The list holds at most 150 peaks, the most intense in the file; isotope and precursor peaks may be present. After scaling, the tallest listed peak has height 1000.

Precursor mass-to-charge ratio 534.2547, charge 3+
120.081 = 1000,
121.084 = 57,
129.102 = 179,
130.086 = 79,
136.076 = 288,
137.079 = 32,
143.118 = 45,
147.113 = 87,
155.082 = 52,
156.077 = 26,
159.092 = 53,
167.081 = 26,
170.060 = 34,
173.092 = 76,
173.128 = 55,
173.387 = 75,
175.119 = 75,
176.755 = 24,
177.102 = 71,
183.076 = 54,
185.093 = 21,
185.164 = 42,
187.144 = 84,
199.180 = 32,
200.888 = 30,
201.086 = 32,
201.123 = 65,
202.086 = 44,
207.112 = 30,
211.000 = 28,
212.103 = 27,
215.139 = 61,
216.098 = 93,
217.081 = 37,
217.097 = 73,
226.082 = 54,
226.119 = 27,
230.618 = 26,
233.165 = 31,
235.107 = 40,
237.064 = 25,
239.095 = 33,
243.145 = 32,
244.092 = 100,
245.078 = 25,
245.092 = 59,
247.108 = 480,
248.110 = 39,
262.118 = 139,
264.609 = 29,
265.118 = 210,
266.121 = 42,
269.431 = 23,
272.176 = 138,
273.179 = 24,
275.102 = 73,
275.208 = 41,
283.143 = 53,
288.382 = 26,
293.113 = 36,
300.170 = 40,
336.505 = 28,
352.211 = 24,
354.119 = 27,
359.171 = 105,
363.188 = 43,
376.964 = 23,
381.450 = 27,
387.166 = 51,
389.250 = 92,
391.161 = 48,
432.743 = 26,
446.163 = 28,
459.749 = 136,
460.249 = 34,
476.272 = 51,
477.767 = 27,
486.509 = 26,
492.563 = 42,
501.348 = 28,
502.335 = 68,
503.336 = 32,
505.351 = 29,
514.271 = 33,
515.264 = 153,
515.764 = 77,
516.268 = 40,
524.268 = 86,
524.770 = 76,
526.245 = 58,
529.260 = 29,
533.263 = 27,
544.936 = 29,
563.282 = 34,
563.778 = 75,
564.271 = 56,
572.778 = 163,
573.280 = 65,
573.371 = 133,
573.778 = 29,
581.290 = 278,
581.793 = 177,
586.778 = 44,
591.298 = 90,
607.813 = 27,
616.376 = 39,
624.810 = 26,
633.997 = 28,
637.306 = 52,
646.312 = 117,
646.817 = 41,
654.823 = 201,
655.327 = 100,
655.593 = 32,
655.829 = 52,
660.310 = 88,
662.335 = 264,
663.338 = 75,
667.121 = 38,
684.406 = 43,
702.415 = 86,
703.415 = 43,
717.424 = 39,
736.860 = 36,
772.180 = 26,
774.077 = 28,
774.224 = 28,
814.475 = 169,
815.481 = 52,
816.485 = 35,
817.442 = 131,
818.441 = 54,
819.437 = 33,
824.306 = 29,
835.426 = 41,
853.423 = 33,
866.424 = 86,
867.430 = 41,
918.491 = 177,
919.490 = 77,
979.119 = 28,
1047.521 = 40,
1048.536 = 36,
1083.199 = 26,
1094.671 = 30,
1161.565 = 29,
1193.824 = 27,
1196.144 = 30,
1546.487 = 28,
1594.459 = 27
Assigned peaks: 120.08 -> immonium F; 121.08 -> immonium F+i; 129.10 -> y1-18; 130.09 -> y1-17; 136.08 -> immonium Y; 137.08 -> immonium Y+i; 147.11 -> y1; 173.09 -> internal EA-28; 183.08 -> internal EA-18; 201.09 -> internal EA; 216.10 -> internal NE-28; 217.08 -> internal TD; 226.08 -> internal NE-18; 243.15 -> internal NK; 244.09 -> internal NE; 245.08 -> internal DE; 262.12 -> internal FN; 265.12 -> a2; 266.12 -> a2+i; 275.10 -> b2-18; 275.21 -> y2; 293.11 -> b2; 389.25 -> y3; 391.16 -> internal FNE; 459.75 -> y8^2; 460.25 -> y8^2+i; 502.34 -> y4; 503.34 -> y4+i; 515.26 -> y9-18^2; 515.76 -> y9-18^2+i; 516.27 -> y9-18^2+2i; 524.27 -> y9^2; 524.77 -> y9^2+i; 572.78 -> y10-17^2; 573.28 -> y10-17^2+i; 573.37 -> y5; 573.78 -> y10-17^2+2i; 581.29 -> y10^2; 581.79 -> y10^2+i; 646.31 -> y11-17^2; 646.82 -> y11-17^2+i; 654.82 -> y11^2; 655.33 -> y11^2+i; 655.83 -> y11^2+2i; 684.41 -> y6-18; 702.42 -> y6; 703.42 -> y6+i; 817.44 -> y7; 818.44 -> y7+i; 918.49 -> y8; 919.49 -> y8+i; 1047.52 -> y9; 1161.57 -> y10
First choice: EYFNETDEALNKK (firm)
Mods: none
Molecular formula: C70H105N17O26
Theoretical neutral mass: 1599.7417 Da
Precursor error: +0.4 ppm
Neutral mass: 1599.742 Da

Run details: Label-free metaproteomics of stool microbes from healthy volunteers and ulcerative colitis patients, run in parallel with 16S rRNA sequencing, to find proteins differing between the groups. A subset of samples was also enriched with a biotinylated fluorophosphonate probe to profile active serine hydrolases. Sample details: organism: human gut microbiota; material: fecal microbes (stool). The protease here was trypsin. Peptides were fragmented with HCD and the spectra were recorded on Orbitrap Fusion.